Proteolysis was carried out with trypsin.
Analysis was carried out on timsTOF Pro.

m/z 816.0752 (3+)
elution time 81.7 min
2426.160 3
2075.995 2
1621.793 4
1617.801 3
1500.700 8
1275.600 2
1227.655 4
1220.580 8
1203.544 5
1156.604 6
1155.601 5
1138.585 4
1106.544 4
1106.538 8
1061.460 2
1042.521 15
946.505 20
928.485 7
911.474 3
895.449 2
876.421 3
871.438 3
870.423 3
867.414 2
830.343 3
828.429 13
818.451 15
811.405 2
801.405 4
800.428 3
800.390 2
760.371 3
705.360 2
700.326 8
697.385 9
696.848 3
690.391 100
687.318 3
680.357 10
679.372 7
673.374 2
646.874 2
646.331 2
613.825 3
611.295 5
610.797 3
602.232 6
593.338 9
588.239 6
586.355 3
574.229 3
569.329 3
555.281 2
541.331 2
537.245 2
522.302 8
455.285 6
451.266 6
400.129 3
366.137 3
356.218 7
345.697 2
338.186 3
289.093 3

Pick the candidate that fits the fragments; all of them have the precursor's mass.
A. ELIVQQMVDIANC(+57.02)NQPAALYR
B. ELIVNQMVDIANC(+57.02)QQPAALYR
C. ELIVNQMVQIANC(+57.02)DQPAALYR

ELIVNQMVDIANC(+57.02)QQPAALYR, option B. Matches among the b and y ions: 9 for A, 20 for B and 13 for C.

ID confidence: 99%
Annotation:
338.186 y2
451.266 y3
522.302 y4
593.338 y5
690.391 y6
345.697 y6++
818.451 y7
946.505 y8
1106.544 y9
1220.580 y10
610.797 y10++
760.371 y13++
356.218 b3
455.285 b4
569.329 b5
697.385 b6
828.429 b7
1042.521 b9
1155.601 b10
1500.700 b13
673.374 y6-NH3
1203.544 y10-NH3
679.372 b6-H2O
680.357 b6-NH3
811.405 b7-NH3
1138.585 b10-NH3
541.331 a5
800.428 a7
1156.604 b10 isotope